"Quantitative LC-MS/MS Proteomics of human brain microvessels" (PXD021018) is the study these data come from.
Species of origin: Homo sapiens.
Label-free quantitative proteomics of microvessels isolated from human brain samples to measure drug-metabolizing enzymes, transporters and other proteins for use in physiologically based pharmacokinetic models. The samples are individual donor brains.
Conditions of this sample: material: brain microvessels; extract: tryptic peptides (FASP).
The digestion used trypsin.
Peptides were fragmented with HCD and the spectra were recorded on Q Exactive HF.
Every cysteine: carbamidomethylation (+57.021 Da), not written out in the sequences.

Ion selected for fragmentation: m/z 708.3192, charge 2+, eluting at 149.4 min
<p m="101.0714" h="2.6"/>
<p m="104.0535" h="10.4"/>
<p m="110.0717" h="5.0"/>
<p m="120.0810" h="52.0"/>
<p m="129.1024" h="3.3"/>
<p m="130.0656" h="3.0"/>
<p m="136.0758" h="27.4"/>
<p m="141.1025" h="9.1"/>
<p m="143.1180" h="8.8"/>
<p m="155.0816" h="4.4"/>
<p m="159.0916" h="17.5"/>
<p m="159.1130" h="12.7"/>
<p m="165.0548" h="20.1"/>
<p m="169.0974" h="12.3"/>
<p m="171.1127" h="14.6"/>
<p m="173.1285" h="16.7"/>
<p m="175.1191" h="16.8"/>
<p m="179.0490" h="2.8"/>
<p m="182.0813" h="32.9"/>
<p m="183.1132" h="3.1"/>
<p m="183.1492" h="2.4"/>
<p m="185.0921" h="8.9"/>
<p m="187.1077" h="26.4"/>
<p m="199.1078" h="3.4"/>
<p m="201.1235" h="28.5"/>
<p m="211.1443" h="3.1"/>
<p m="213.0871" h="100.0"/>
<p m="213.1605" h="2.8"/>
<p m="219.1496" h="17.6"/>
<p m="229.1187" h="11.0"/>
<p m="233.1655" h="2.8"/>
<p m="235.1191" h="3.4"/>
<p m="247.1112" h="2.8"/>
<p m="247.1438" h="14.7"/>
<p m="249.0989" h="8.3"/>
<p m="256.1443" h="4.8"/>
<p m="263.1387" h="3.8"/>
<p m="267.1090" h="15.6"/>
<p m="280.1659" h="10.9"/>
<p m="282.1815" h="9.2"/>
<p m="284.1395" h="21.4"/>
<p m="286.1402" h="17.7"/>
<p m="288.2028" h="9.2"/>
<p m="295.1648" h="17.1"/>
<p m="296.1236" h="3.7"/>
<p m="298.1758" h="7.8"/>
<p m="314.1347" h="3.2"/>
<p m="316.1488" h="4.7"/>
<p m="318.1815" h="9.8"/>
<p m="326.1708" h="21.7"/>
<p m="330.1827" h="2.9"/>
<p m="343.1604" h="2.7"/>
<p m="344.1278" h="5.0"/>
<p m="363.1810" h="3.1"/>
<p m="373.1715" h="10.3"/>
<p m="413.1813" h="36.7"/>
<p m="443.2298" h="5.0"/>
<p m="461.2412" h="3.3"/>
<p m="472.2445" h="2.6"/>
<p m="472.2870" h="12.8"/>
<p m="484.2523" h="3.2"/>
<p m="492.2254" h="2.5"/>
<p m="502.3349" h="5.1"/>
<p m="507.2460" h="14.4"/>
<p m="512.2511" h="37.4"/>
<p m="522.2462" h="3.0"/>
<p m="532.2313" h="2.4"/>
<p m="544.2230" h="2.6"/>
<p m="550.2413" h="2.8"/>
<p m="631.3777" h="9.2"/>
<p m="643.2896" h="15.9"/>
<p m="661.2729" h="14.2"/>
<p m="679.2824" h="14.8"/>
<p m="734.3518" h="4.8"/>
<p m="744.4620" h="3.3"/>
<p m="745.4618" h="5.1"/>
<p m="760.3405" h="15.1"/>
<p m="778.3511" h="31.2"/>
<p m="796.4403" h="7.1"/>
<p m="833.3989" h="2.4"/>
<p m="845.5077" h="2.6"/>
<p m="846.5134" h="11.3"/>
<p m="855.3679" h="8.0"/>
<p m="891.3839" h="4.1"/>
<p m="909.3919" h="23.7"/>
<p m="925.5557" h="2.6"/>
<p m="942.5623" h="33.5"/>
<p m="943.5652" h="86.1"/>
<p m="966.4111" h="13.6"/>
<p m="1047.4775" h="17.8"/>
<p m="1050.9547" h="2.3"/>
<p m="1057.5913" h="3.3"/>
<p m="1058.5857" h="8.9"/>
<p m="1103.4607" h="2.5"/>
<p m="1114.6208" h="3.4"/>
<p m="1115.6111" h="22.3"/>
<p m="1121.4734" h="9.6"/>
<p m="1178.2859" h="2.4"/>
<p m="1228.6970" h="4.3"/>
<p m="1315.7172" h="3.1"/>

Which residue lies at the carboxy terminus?
Tyrosine, Y.

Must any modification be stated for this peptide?
None.

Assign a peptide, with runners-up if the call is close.
EHPWEVMPDLY (99%)

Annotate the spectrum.
512.2511: int(PWEV)
413.1813: int(PWE)
182.0813: y(1)
778.3511: b(6)
136.0758: immonium Y
909.3919: b(7)
326.1708: int(PDL)
159.0916: immonium W
295.1648: y(2)
643.2896: int(PWEVM)
267.1090: b(2)
760.3405: b(6)-H2O
679.2824: b(5)
507.2460: y(4)
661.2729: b(5)-H2O
104.0535: immonium M
1121.4734: b(9)
249.0989: b(2)-H2O
344.1278: int(MPD)
110.0717: immonium H
891.3839: b(7)-H2O
522.2462: a(4)
550.2413: b(4)
1103.4607: b(9)-H2O
532.2313: b(4)-H2O